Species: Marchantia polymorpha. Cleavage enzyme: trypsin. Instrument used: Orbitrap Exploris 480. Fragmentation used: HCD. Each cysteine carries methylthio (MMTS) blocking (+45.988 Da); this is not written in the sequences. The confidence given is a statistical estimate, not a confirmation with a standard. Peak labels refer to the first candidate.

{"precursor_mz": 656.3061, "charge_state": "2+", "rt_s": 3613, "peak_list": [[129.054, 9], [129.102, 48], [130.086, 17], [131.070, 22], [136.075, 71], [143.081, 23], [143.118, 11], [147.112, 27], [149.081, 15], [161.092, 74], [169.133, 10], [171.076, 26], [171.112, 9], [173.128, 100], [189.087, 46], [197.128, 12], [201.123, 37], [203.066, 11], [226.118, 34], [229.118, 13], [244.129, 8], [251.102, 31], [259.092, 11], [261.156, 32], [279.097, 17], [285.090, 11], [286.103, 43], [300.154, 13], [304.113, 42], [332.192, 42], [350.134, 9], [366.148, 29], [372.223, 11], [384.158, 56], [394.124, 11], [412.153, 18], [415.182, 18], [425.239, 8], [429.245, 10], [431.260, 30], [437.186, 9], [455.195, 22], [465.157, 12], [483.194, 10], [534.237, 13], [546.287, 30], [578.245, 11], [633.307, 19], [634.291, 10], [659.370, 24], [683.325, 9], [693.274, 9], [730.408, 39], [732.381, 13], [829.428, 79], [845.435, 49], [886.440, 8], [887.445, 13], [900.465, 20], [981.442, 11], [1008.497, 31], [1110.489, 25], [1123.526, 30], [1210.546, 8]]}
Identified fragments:
m/z 147.112: y1
m/z 261.156: y2
m/z 332.192: y3
m/z 431.260: y4
m/z 546.287: y5
m/z 659.370: y6
m/z 730.408: y7
m/z 845.435: y8
m/z 1008.497: y9
m/z 1123.526: y10
m/z 1210.546: y11
m/z 189.087: b2
m/z 304.113: b3
m/z 129.102: y1-18
m/z 130.086: y1-17
m/z 244.129: y2-17
m/z 171.076: b2-18
m/z 286.103: b3-18
m/z 161.092: a2
m/z 143.118: VA-28 internal
m/z 171.112: VA internal
m/z 201.123: LD-28 internal
m/z 203.066: SD internal
m/z 229.118: LD internal
m/z 251.102: DY-28 internal
m/z 279.097: DY internal
m/z 300.154: DAL internal
m/z 350.134: YDA internal
m/z 394.124: DYD internal
m/z 415.182: DALD internal
m/z 465.157: DYDA internal
m/z 136.075: imm Y
Hits: {"TSDYDALDVANK": 0.99}
Modified residues: none | Molecular formula: C55H86N14O23 | Calculated monoisotopic mass: 1310.5990 Da | Mass error: -1.0 ppm | Cleavages seen: 11 of 11 | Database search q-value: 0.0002 | Protein match: Large ribosomal subunit protein uL23 N-terminal domain-containing protein (AXG93_773s1900, A0A176WA95) | Order taken from the database: none